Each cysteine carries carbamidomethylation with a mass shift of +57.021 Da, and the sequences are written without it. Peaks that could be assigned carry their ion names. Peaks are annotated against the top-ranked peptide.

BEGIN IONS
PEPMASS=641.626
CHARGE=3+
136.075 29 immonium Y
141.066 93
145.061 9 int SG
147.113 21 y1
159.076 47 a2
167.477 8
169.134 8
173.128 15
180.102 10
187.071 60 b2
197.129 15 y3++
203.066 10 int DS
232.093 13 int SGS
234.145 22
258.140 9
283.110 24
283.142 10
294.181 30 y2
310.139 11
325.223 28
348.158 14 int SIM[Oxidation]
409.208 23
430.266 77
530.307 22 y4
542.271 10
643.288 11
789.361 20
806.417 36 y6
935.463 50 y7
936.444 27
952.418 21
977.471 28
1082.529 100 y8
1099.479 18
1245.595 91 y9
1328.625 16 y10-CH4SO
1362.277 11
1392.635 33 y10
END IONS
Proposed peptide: ADSGSIM[Oxidation]YFEFEHVFK [99%]
Modified residues: oxidation on M7
Formula: C89H123N19O27S
Monoisotopic mass: 1921.8557 Da
Precursor neutral mass: 1921.856 Da

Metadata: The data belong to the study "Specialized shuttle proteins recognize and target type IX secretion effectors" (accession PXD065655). The specimen is from Flavobacterium johnsoniae. Experimental condition: strain: CJ1827 (streptomycin-resistant derivative of ATCC 17061); material: cell lysate; medium: Casitone Yeast Extract (CYE); extract: anti-GFP co-immunoprecipitation after DSSO cross-linking. The enzyme used for digestion was trypsin. What were the spectra measured on? Q Exactive Plus. These are deconvoluted peaks, so an ion of higher charge, the precursor included, can appear at its 1+ m/z.